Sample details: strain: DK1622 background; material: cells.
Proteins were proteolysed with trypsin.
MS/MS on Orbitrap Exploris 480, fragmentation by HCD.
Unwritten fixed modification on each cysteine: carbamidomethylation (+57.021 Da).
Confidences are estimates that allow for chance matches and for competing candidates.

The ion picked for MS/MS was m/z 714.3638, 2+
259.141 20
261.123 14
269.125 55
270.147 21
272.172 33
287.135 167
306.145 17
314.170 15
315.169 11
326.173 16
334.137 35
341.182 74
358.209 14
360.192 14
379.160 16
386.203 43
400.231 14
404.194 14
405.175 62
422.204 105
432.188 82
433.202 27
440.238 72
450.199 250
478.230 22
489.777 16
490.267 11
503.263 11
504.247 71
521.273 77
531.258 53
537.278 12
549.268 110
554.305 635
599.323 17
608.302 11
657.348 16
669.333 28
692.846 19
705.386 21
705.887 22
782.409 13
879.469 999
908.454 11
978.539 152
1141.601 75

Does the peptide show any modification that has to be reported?
The answer is no.

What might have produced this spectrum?
SGAAYVPLDPGQPR
Match confidence: 90%

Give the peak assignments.
y8 (879.469), y5 (554.305), b5 (450.199), b4 (287.135), y9 (978.539), b6 (549.268), a5 (422.204), b5-H2O (432.188), a6 (521.273), y10 (1141.601), y8 2+ (440.238), b4-H2O (269.125), b6-H2O (531.258), y2 (272.172), y6 (669.333), a4 (259.141), internal-AAY (306.145), internal-PLD (326.173), y9 2+ (489.777), y3 (400.231), internal-YVP (360.192), y7 (782.409), y5-NH3 (537.278), internal-PLDPGQ (608.302)